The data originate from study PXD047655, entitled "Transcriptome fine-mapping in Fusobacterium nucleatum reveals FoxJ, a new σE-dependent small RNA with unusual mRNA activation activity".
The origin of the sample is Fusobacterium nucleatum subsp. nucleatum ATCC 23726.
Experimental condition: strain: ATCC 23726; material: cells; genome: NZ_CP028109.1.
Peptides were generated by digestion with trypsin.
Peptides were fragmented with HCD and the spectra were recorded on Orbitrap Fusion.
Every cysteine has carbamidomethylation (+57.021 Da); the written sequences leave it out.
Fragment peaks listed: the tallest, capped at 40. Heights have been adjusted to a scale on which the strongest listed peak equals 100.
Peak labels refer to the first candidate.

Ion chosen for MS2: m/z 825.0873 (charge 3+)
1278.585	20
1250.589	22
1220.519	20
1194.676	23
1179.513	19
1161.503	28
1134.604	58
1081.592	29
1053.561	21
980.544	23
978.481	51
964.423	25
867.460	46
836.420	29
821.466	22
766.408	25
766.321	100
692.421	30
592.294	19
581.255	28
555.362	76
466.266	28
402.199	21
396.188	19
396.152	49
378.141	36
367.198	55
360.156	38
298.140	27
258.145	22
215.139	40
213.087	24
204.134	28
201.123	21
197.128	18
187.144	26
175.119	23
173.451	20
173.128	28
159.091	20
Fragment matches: [(175.119, "y1 +R"), (555.362, "y5"), (692.421, "y6 +H"), (821.466, "y7 +E"), (1134.604, "y10 +GQQ"), (396.152, "b3 +EEH"), (378.141, "b3-18"), (258.145, "int. SIG"), (159.091, "immonium W")]
Likeliest peptide: EEHLAMLEWSIGQQEHPVAIR
ID confidence: probable
Mods: none; Formula: C109H169N31O33S; Calculated monoisotopic mass: 2472.2220 Da; Intensity explained: 27%; Species: Fusobacterium nucleatum; Measured neutral mass: 2472.240 Da
Likely co-fragmented peptide: MYRDAEPTQSVLTITSNVVYGK (3+, m/z 824.76): y2 204.134, y3 367.198, y4 466.266, b6 766.321, y7 766.408, y8 867.460, b8 964.423, y9 980.544, y10 1081.592, b10 1179.513, y11 1194.676, b11 1278.585